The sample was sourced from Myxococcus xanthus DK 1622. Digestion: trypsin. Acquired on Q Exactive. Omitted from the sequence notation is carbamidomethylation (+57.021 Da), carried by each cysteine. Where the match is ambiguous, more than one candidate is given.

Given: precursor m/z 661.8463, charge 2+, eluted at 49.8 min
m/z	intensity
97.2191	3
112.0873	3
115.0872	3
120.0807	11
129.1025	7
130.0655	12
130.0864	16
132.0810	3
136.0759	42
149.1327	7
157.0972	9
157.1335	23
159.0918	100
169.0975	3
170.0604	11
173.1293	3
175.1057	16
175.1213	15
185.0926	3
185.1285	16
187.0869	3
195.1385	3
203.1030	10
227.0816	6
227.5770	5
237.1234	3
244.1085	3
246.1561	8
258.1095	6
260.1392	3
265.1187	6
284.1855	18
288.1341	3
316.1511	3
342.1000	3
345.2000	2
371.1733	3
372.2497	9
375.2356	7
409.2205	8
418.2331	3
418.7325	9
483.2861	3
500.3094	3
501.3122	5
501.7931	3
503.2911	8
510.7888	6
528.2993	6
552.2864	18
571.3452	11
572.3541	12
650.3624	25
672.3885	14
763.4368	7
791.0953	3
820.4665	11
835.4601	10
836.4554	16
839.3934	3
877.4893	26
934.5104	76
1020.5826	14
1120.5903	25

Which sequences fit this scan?
TTWGGGIFQSLR
Confidence: confident, 99%
Alternatives: n/a

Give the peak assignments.
imm R-NH3 112.09; imm F 120.08; imm W 159.09; a2 175.11; y1 175.12; b2-H2O 185.09; b2 203.10; internal-WG 244.11; internal-TW-CO 260.14; internal-TW 288.13; b3-H2O 371.17; y3 375.24; y4 503.29; y10-NH3^2+ 552.29; y5 650.36; y7 820.47; y8 877.49; y9 934.51; y10 1120.59

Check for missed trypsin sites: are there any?
No, none.

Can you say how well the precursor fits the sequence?
Taking 661.8462 as the calculated m/z, the error equals +0.1 ppm.